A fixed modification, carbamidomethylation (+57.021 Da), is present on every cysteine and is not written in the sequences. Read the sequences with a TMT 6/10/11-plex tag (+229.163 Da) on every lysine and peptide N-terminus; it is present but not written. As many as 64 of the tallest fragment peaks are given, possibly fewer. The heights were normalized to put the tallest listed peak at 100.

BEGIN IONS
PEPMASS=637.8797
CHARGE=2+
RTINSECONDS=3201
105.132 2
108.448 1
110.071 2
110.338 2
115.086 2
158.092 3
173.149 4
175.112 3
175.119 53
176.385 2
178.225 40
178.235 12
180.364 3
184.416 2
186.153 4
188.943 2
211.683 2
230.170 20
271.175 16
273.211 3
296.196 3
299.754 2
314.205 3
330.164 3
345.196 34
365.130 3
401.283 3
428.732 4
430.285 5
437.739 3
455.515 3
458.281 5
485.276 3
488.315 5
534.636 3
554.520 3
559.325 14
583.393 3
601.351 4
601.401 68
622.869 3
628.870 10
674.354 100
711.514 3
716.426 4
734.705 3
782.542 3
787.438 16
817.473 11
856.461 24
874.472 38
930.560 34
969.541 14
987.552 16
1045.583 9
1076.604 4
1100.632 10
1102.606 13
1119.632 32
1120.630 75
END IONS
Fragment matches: 158.092 is y1-NH3 | 175.119 is y1 | 230.170 is intact tag | 271.175 is y2-NH3 | 296.196 is int. ISL-H2O | 314.205 is int. ISL | 330.164 is int. LTD | 345.196 is b1 | 401.283 is y3 | 430.285 is a2 | 458.281 is b2 | 488.315 is y4 | 559.325 is b3 | 583.393 is y5-H2O | 601.401 is y5 | 628.870 is precursor-H2O^2+ | 674.354 is b4 | 716.426 is y6 | 787.438 is b5 | 817.473 is y7 | 856.461 is b6-H2O | 874.472 is b6 | 930.560 is y8 | 969.541 is b7-H2O | 987.552 is b7 | 1100.632 is b8
Candidate: DLTDISLLR (high)
PTMs: only the fixed ones; Chemical formula: C53[13C]4H100N13[15N]O18; Calculated mass: 1273.7445 Da; Mass error: +0.3 ppm; Share of listed intensity explained: 67%; Backbone bonds with an ion: 8 of 8; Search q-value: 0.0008; Observed mass: 1273.745 Da

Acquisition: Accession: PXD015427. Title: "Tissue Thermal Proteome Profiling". Sample source (organism): Rattus norvegicus. The protease used was trypsin. Mass spectrometer Q Exactive, fragmentation HCD.